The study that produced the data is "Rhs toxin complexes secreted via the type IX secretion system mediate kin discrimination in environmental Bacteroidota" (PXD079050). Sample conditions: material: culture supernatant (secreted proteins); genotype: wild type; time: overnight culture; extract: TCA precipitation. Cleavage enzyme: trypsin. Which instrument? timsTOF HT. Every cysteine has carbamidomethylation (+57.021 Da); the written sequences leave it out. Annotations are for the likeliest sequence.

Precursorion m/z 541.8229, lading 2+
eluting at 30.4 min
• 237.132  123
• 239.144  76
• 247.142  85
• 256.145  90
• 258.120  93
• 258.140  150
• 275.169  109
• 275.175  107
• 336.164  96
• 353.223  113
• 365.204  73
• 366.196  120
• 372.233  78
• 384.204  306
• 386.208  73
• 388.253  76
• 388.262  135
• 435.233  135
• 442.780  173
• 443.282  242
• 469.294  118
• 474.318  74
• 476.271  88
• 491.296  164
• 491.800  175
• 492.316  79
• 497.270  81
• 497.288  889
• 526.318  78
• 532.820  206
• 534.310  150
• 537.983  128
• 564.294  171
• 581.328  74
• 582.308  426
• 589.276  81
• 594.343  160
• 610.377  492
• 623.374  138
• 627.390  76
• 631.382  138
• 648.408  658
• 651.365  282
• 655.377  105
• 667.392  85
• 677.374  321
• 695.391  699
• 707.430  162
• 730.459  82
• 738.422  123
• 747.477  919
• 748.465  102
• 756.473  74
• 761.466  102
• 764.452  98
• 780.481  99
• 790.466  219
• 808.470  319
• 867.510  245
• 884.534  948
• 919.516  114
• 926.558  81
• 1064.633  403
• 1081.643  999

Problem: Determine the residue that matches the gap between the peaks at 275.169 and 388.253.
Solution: The gap equals 113.084 and corresponds to leucine or isoleucine (L/I), which has a residue mass of 113.084.

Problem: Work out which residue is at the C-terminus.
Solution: It is lysine (K).

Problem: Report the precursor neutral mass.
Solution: With 1.00728 as the proton mass, (m/z − 1.00728) × 2 = 1081.631 Da.

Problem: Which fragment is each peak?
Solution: 275.169 y2; 388.253 y3; 648.408 y5; 747.477 y6; 884.534 y7; 442.780 y7 2+; 491.296 y8 2+; 336.164 b3; 435.233 b4; 582.308 b5; 695.391 b6; 808.470 b7; 258.140 y2-NH3; 631.382 y5-NH3; 730.459 y6-NH3; 867.510 y7-NH3; 564.294 b5-H2O; 677.374 b6-H2O; 790.466 b7-H2O; 919.516 b8-NH3; 667.392 a6; 780.481 a7; 532.820 precursor-H2O 2+; 237.132 HV internal; 247.142 VF internal; 384.204 HVF internal; 497.288 HVFI internal; 594.343 PHVFI internal; 491.800 y8 2+ iso1

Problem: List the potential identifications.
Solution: TPHVFIIQK - high